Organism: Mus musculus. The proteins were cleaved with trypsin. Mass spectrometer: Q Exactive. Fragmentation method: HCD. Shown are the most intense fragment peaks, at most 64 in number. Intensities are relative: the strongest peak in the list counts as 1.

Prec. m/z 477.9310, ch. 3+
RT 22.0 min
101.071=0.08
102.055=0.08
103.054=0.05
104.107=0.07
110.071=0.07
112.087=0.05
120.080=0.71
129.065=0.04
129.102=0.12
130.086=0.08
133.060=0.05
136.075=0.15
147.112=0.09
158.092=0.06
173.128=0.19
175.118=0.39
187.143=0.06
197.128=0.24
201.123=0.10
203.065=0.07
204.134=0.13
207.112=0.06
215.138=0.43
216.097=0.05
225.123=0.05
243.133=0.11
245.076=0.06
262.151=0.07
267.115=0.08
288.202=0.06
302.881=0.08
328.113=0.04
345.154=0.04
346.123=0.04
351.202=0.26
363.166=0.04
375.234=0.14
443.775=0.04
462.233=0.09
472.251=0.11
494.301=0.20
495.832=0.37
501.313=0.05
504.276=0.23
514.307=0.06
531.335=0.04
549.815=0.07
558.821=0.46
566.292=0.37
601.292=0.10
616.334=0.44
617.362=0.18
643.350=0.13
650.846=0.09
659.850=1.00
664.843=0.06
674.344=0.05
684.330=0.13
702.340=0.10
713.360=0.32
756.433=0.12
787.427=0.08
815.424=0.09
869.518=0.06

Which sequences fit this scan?
LSDETLLEISRR (confidence 99%)

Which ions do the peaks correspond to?
m/z 659.850: y11^2
m/z 558.821: y9^2
m/z 616.334: y10^2
m/z 175.118: y1
m/z 494.301: y8^2
m/z 173.128: a2
m/z 643.350: y5-17
m/z 756.433: y6-17
m/z 472.251: prec-17^3
m/z 201.123: b2
m/z 650.846: y11-18^2
m/z 102.055: Imm-E
m/z 549.815: y9-18^2
m/z 869.518: y7-17
m/z 158.092: y1-17
m/z 514.307: y4-17
m/z 112.087: Imm-R-17
m/z 531.335: y4
m/z 346.123: int. DET
m/z 443.775: y7^2
m/z 328.113: int. DET-18

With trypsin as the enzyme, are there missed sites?
1 missed: after R11.